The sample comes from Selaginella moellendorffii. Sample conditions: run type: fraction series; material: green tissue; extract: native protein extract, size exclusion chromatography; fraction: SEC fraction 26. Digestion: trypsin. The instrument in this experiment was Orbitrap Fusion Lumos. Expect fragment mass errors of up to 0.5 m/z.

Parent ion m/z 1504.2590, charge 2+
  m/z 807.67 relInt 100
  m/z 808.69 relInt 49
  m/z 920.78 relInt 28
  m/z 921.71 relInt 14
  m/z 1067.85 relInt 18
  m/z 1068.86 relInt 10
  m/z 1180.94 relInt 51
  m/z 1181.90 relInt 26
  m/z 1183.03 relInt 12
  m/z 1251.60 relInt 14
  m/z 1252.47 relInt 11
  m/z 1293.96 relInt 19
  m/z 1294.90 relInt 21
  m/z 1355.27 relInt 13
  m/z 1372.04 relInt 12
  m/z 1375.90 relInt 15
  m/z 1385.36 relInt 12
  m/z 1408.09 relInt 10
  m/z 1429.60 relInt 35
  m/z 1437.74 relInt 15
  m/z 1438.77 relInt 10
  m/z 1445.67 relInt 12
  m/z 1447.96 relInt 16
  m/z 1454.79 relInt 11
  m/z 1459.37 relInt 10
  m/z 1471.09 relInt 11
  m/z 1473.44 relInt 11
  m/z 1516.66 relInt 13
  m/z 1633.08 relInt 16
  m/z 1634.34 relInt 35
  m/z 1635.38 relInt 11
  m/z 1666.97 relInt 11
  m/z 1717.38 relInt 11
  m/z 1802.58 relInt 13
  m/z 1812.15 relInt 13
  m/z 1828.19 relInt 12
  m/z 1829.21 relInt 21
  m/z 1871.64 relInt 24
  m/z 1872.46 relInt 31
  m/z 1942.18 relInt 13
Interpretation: LDLSGSLESNEDDPELILFIPFTTDVK - 0.90
PTMs: none
Theoretical neutral mass: 3006.4961 Da
Mass error: +2.4 ppm
Matched intensity: 49%
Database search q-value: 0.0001
Order not fixed by the main ion series: D2-D13, P14-L16, P21-K27
Assignments:
807.67 → y7
808.69 → y7 isotope
920.78 → y8
921.71 → y8 isotope
1067.85 → y9
1068.86 → y9 isotope
1180.94 → y10
1181.90 → y10 isotope
1293.96 → y11
1375.90 → b13
1447.96 → y26(2+)
1454.79 → b14-18
1633.08 → y14
1828.19 → b17